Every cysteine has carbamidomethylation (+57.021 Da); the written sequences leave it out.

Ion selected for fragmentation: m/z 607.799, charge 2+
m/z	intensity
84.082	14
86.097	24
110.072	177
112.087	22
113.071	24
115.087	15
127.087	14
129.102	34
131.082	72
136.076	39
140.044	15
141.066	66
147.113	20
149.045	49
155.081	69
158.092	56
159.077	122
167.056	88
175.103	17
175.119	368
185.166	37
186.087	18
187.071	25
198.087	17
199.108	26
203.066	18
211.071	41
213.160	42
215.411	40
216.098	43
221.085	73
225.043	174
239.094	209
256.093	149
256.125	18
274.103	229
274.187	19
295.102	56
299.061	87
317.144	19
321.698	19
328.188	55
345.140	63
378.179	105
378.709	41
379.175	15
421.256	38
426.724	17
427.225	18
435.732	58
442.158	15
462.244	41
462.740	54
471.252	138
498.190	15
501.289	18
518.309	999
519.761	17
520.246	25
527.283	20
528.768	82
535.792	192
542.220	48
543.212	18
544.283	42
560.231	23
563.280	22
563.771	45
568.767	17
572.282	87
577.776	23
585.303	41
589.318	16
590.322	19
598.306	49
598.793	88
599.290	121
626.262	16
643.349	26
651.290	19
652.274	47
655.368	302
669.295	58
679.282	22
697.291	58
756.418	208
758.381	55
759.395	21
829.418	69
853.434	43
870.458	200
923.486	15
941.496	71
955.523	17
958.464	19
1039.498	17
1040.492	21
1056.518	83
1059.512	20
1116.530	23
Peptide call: ASDANTHPFVR [99%]
Calculated mass: 1213.5840 Da | Explained intensity: 68% | Bond coverage: 10 of 10 | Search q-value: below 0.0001 | From protein: Glutamine amidotransferase type-2 domain-containing protein (FRAAL6624, Q0RBD9) | Organism: Frankia alni | Order not fixed by the main ion series: none
Peak labels: 110.072 (immonium H) | 112.087 (immonium R-17) | 131.082 (a2) | 141.066 (b2-18) | 158.092 (y1-17) | 159.077 (b2) | 175.119 (y1) | 186.087 (internal-AN) | 187.071 (internal-DA) | 198.087 (internal-NT-18) | 203.066 (internal-SD) | 216.098 (internal-NT) | 256.093 (b3-18) | 274.103 (b3) | 274.187 (y2) | 317.144 (a4) | 328.188 (y5^2+) | 345.140 (b4) | 378.709 (y6^2+) | 421.256 (y3) | 426.724 (y7-18^2+) | 427.225 (y7-18^2+ iso1) | 435.732 (y7^2+) | 442.158 (b5-17) | 462.244 (y8-18^2+) | 462.740 (y8-17^2+) | 471.252 (y8^2+) | 518.309 (y4) | 519.761 (y9-18^2+) | 520.246 (y9-17^2+) | 528.768 (y9^2+) | 542.220 (b6-18) | 560.231 (b6) | 563.280 (y10-18^2+) | 563.771 (y10-17^2+) | 572.282 (y10^2+) | 598.793 (precursor-18^2+) | 599.290 (precursor-17^2+) | 655.368 (y5) | 669.295 (a7) | 679.282 (b7-18) | 697.291 (b7) | 756.418 (y6) | 853.434 (y7-17) | 870.458 (y7) | 923.486 (y8-18) | 941.496 (y8) | 1039.498 (y9-17) | 1056.518 (y9)

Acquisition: The sample is from Frankia alni ACN14a. Recorded for this sample: strain: ACN14a. Protease: trypsin. Tandem mass spectra were obtained on Q Exactive.